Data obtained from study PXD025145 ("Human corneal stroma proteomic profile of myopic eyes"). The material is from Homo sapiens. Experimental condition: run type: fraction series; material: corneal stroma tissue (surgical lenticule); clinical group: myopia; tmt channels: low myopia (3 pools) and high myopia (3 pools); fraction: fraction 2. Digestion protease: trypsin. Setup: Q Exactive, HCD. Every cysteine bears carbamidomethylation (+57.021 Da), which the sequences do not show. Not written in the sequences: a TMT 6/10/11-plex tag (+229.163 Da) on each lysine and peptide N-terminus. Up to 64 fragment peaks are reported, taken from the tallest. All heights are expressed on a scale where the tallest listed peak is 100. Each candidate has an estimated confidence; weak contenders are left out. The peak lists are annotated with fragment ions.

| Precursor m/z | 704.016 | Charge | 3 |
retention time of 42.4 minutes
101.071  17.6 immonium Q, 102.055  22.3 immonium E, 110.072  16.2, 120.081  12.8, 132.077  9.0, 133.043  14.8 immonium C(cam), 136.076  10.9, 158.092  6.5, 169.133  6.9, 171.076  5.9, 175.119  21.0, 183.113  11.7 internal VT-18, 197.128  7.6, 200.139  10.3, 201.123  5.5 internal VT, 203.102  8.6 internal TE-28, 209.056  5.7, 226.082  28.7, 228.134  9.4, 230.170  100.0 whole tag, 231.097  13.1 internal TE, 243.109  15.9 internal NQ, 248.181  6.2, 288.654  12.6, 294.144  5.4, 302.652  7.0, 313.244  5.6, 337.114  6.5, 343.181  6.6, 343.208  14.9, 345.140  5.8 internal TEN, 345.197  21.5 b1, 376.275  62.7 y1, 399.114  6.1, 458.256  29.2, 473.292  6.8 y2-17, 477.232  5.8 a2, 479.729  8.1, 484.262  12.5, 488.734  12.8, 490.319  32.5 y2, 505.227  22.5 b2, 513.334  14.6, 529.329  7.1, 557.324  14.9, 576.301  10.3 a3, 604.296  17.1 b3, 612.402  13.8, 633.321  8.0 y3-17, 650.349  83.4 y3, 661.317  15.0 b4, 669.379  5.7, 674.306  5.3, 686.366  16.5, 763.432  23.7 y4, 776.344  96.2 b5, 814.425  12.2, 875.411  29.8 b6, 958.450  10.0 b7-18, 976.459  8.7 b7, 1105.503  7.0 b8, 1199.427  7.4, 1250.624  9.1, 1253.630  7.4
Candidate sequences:
* DCVGDVTENQICNK (0.99)
Mods: only the fixed ones | Monoisotopic mass: 2109.0236 Da | Backbone bonds with an ion: 12 of 13 | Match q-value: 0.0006 | Taxon: Homo sapiens